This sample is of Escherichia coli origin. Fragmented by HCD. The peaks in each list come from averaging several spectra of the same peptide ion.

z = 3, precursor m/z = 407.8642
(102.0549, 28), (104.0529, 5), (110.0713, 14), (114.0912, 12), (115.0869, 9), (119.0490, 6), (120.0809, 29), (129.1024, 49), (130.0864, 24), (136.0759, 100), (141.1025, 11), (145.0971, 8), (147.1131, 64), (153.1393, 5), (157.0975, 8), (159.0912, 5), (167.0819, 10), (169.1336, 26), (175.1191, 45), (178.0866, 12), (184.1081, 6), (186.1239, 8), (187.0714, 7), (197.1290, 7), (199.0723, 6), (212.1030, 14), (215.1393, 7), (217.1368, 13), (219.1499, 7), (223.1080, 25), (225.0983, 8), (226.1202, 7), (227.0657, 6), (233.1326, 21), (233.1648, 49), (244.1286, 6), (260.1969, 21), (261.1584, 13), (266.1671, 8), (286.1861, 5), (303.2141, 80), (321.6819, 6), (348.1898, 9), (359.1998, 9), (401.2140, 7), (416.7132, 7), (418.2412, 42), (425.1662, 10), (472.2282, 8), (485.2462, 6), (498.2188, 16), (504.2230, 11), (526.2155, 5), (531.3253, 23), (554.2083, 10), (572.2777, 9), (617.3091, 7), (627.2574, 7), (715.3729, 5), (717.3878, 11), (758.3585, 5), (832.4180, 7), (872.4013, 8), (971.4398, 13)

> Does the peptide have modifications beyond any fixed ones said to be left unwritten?
Reportable modification: yes; oxidation on M1.

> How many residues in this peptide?
Peptide length = 10 residues.

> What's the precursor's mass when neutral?
Multiplying (m/z − 1.00728) by 3 gives a neutral mass of 1220.571 Da.

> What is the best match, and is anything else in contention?
M(ox)IEDGELDKR - firm, 99%

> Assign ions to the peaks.
y2	303.2141
y1	175.1191
y3	418.2412
Imm-E	102.0549
y4	531.3253
a2	233.1326
b5-CH4SO	498.2188
y6	717.3878
y6²⁺	359.1998
y8-H2O²⁺	472.2282
y4²⁺	266.1671
b2-CH4SO	197.1290
y7	832.4180
y3-NH3	401.2140
b6-CH4SO	627.2574
y7²⁺	416.7132
y5-H2O²⁺	321.6819
y2-NH3	286.1861
Imm-M	104.0529

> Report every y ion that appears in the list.
y1, y2, y3, y4, y6 and y7.